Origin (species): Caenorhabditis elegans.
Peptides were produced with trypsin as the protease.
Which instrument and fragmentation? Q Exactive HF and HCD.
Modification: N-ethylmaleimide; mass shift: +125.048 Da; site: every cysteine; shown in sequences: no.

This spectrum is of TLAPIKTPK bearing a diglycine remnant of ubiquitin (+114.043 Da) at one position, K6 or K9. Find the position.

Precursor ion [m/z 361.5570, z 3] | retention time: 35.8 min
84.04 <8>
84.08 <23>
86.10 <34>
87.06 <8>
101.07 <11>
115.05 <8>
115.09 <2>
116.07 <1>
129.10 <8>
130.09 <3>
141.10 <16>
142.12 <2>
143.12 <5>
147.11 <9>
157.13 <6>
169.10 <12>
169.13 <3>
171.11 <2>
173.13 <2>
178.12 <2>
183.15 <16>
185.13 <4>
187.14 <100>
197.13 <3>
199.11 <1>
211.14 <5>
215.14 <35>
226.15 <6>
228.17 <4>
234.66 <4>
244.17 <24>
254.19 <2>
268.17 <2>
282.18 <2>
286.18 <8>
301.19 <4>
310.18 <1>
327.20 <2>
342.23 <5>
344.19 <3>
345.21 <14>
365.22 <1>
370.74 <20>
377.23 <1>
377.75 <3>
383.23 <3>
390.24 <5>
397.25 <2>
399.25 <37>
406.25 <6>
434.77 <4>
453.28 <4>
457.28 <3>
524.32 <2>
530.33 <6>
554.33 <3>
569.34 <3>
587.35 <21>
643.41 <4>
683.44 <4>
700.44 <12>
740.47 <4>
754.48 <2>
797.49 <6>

The site that agrees with y1 at 147.11, y2 at 244.17 and y3 at 345.21 is K6 and not K9. The modification lies on K6, hence TLAPIK[GG]TPK.

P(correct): 0.99
Peak assignments: 84.08: imm K-NH3, 86.10: imm L/I, 129.10: y1-H2O, 130.09: y1-NH3, 141.10: AP-CO internal, 147.11: y1, 157.13: LA-CO internal, 169.10: AP internal, 171.11: TP-CO internal, 183.15: PI-CO internal, 185.13: LA internal, 187.14: a2, 197.13: b2-H2O, 199.11: TP internal, 211.14: PI internal, 215.14: b2, 226.15: y2-H2O, 244.17: y2, 268.17: b3-H2O, 282.18: LAP internal, 286.18: b3, 327.20: y3-H2O, 344.19: K[GG]T internal, 345.21: y3, 365.22: b4-H2O, 383.23: b4, 390.24: y6-H2O++, 399.25: y6++, 434.77: y7++, 453.28: PIK[GG] internal, 457.28: IK[GG]T internal, 524.32: APIK[GG] internal, 554.33: PIK[GG]T internal, 569.34: y4-H2O, 587.35: y4, 700.44: y5, 797.49: y6